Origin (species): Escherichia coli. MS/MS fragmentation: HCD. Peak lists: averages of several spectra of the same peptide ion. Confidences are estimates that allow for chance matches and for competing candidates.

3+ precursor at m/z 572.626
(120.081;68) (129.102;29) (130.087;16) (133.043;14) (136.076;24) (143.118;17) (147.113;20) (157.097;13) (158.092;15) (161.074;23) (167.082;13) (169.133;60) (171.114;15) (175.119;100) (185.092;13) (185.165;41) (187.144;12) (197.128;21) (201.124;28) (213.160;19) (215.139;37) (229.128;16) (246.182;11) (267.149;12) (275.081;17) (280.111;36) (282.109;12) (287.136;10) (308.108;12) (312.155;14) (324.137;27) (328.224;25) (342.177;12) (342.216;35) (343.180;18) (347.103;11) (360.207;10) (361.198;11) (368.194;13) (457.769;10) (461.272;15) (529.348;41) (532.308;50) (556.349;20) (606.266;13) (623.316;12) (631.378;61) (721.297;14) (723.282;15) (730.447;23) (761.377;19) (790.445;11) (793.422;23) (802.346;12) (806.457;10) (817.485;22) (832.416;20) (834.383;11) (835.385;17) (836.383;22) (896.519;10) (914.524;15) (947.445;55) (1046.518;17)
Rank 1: VLNC(+57.02)GEEPSVVANTVK (0.99)
Formula: C72H122N20O26S | Calculated monoisotopic mass: 1714.8560 Da | Matched intensity: 27% | Cleavages seen: 9 of 15 | Source protein: Chaperonin GroEL (groEL, P0A6F5) | Organism: Escherichia coli | Stretches of unproven order: V1-L2, N3-E7, N13-T14
Annotation: 147.113 y1, 246.182 y2, 461.272 y4, 532.308 y5, 631.378 y6, 730.447 y7, 817.485 y8, 914.524 y9, 457.769 y9(2+), 213.160 b2, 802.346 b7, 129.102 y1-18, 130.087 y1-17, 896.519 y9-18, 185.165 a2, 287.136 int ANT, 347.103 int C(+57.02)GE, 133.043 imm C(cam)